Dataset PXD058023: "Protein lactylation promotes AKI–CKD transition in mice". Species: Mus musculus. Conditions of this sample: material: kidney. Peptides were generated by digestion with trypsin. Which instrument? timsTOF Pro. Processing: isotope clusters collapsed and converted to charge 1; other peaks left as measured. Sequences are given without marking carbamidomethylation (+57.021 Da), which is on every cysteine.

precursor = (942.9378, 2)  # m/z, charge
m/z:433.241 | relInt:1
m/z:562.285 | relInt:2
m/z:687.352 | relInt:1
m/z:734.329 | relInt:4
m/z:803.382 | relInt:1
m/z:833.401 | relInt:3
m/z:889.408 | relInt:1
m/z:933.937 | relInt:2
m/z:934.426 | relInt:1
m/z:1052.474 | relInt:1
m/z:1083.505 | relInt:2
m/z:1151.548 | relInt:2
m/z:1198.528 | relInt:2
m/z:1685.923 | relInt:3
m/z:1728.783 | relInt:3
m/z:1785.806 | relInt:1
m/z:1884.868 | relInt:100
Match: VGMGQK[hydroxyisobutyryl]DSYVGDEAQSK
Estimated confidence: 85%
Close rivals: n/a
Modifications: hydroxyisobutyrylation on K6
Theoretical neutral mass: 1883.8571 Da
Order taken from the database: M3-K6, G11-D12, A14-K17
Assignments:
m/z:433.241 | relInt:1 | id:y4
m/z:562.285 | relInt:2 | id:y5
m/z:687.352 | relInt:1 | id:b6
m/z:734.329 | relInt:4 | id:y7
m/z:803.382 | relInt:1 | id:?
m/z:833.401 | relInt:3 | id:y8
m/z:889.408 | relInt:1 | id:b8
m/z:933.937 | relInt:2 | id:prec-H2O 2+
m/z:934.426 | relInt:1 | id:prec-NH3 2+
m/z:1052.474 | relInt:1 | id:b9
m/z:1083.505 | relInt:2 | id:y10
m/z:1151.548 | relInt:2 | id:b10
m/z:1198.528 | relInt:2 | id:y11
m/z:1685.923 | relInt:3 | id:?
m/z:1728.783 | relInt:3 | id:y15
m/z:1785.806 | relInt:1 | id:y16
m/z:1884.868 | relInt:100 | id:prec